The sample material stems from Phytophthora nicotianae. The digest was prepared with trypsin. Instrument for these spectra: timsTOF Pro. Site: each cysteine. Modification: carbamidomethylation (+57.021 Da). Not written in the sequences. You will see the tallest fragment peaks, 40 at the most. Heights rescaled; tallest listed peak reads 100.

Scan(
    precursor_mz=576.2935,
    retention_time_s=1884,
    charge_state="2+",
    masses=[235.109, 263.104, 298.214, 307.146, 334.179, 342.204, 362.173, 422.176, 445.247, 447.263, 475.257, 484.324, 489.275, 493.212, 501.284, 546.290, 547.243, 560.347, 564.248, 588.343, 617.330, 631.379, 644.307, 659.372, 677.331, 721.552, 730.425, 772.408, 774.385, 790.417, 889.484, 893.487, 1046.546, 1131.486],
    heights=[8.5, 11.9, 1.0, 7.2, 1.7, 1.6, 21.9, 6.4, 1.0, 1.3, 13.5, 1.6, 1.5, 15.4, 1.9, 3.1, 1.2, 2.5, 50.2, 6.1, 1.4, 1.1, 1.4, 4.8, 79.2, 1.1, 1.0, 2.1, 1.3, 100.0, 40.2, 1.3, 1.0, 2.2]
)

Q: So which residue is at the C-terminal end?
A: Lysine, written K.

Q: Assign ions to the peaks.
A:
790.417	y7
677.331	y6
564.248	y5
889.484	y8
362.173	b3
493.212	y4
475.257	b4
263.104	b2
235.109	a2
307.146	y2
422.176	y3
588.343	b5
659.372	b6
560.347	a5
772.408	y7-H2O
334.179	a3
447.263	a4
298.214	internal LLA
445.247	y8^2+
730.425	b7

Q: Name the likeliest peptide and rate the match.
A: DFVLLAADCK 99%

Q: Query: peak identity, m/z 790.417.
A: That peak, m/z 790.417, is y7: the last 7 residues (LLAADCK), charge 1+.

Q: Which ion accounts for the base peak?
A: That's y7 at m/z 790.417, in other words the last 7 residues (LLAADCK), charge 1+.

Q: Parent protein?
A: Proteasome subunit beta (L914_03546, W2JLM1), residues 11 to 20 (shared; other genes: 2).

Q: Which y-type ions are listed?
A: y2, y3, y4, y5, y6, y7 and y8.